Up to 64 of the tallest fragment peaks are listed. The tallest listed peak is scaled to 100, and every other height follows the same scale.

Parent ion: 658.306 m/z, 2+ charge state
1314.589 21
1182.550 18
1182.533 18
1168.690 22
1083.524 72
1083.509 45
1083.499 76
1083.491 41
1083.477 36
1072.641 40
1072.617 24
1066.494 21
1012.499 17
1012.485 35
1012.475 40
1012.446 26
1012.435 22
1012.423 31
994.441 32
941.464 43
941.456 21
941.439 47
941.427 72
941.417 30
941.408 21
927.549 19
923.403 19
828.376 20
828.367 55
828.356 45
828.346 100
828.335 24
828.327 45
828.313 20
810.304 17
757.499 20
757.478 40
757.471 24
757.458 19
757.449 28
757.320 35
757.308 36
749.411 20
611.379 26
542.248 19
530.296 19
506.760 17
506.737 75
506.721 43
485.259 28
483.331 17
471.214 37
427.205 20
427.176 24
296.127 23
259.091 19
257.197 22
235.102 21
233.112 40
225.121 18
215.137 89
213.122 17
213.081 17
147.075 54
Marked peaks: b11 1083.499 | y2 233.112 | b7 757.308 | b10-H2O 994.441 | b9 941.417 | b10 1012.446 | b8 828.335 | b11-NH3 1066.494 | b9-H2O 923.403 | b12 1182.550 | b8-H2O 810.304 | b2 213.081
Peptide call: DPDTEQAALAAVD 98%
Elemental formula: C54H86N14O24
Monoisotopic mass: 1314.5939 Da
Matched intensity: 17%
Source protein: Alpha-2-HS-glycoprotein (AHSG, P12763)
Position in protein: 34-46
Organism: Bos taurus

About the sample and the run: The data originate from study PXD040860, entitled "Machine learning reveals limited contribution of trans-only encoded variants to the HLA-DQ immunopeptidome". Biological source: Homo sapiens. Was there a digestion step? No, the peptides were measured without protease treatment. Analysis was carried out on TripleTOF 5600.